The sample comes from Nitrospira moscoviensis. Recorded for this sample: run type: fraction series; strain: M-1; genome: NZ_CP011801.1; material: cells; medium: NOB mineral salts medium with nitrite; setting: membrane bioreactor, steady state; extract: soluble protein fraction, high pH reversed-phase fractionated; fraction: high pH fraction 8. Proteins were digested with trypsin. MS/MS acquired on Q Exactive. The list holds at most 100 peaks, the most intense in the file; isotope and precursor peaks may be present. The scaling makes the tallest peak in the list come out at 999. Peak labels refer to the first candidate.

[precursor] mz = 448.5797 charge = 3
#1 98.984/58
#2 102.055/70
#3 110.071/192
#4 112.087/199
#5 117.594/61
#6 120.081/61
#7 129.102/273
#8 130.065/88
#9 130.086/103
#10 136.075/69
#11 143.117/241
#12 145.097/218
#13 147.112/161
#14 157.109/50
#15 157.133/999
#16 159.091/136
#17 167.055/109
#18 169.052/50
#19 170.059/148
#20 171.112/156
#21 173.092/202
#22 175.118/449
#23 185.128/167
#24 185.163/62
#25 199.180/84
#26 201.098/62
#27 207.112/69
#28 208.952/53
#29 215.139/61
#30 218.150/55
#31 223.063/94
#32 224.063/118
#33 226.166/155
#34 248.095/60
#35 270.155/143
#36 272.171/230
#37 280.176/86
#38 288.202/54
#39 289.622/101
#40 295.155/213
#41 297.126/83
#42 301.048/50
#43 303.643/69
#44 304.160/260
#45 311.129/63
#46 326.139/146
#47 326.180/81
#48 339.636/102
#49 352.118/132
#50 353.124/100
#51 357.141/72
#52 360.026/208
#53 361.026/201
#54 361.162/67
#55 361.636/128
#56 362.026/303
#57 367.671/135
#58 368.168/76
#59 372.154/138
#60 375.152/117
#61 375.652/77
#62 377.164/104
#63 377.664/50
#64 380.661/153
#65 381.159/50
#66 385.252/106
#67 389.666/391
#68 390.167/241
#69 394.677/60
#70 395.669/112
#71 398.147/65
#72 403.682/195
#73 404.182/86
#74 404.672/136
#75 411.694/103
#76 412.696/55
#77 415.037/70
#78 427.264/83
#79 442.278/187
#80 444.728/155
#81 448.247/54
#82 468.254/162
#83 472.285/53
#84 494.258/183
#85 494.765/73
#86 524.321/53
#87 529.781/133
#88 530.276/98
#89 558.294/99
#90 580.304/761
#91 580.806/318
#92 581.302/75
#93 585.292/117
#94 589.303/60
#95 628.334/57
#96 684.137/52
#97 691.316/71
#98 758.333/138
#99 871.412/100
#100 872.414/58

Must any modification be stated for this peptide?
None.

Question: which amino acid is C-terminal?
R, arginine.

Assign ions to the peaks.
immonium E (102.055) | immonium R-NH3 (112.087) | y1-H2O+ (157.109) | a2+ (157.133) | y1+ (175.118) | b2+ (185.128) | y4++ (295.155) | y2+ (304.160) | y7++ (444.728) | y8++ (494.258) | y9++ (529.781) | y10++ (580.304) | y10++ iso1 (580.806) | y4+ (589.303) | y11-NH3++ (628.334) | y6-NH3+ (758.333)

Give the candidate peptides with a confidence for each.
* AITAVIADREER (near certain, 99%)

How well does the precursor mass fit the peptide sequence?
Using the theoretical m/z of 448.5808, one obtains an error of -2.4 ppm.

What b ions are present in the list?
b2.

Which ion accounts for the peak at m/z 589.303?
Identity of m/z 589.303: y4+ - the last 4 residues (REER), charge 1+.